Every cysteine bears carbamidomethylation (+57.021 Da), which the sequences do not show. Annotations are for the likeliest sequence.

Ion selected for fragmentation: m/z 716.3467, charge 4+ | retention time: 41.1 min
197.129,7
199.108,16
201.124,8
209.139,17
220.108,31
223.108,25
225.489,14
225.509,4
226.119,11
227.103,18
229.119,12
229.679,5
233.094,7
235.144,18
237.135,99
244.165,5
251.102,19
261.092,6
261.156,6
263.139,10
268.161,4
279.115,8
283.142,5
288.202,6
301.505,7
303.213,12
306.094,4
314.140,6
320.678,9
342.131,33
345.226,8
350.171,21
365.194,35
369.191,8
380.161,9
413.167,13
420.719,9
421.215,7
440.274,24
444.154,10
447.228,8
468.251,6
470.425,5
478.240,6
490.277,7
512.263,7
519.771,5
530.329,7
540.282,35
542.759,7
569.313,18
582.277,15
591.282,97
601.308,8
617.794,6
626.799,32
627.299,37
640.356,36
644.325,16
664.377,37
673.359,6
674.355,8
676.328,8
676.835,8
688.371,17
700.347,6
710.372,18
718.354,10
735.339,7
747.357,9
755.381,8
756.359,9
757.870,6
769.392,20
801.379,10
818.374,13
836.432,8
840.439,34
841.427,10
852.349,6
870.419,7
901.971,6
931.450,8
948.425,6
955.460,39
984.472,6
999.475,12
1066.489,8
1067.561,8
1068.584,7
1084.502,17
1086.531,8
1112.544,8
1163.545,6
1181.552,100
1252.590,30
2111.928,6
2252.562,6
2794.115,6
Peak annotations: 199.108 int PE-CO, 201.124 int VE-CO, 209.139 a2, 223.108 int SY-CO, 227.103 int PE, 229.119 int VE, 233.094 int EM-CO, 235.144 int YV-CO, 237.135 b2, 251.102 int SY, 261.092 int EM, 263.139 int YV, 279.115 int MF, 303.213 y2, 320.678 y5^2, 342.131 int PED, 350.171 int SYV, 365.194 b3, 369.191 b6-H2O^2, 413.167 int APED, 420.719 y7^2, 440.274 y3, 478.240 y8^2, 512.263 b4, 542.759 y9^2, 569.313 y4, 582.277 y10-H2O^2, 591.282 y10^2, 617.794 y11-H2O^2, 626.799 y11^2, 627.299 b5, 640.356 y5, 676.328 y12^2, 676.835 y12^2 13C, 747.357 b12-H2O^2, 755.381 b6, 756.359 b12^2, 757.870 y13^2, 769.392 y6, 801.379 y14^2, 836.432 b7-H2O, 840.439 y7, 955.460 y8, 1066.489 y9-H2O, 1084.502 y9, 1163.545 y10-H2O, 1181.552 y10, 1252.590 y11
Matches:
1. VHQFDKVEMFSYVAPEDAEAEHKR | high
PTMs: none | Molecular formula: C127H188N34O40S | Matched intensity: 68% | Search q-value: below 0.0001

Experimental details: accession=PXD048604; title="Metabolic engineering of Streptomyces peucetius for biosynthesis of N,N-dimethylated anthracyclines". The sample comes from Streptomyces peucetius subsp. caesius. The proteins were cleaved with trypsin. Recorded with HCD fragmentation (instrument: Q Exactive HF).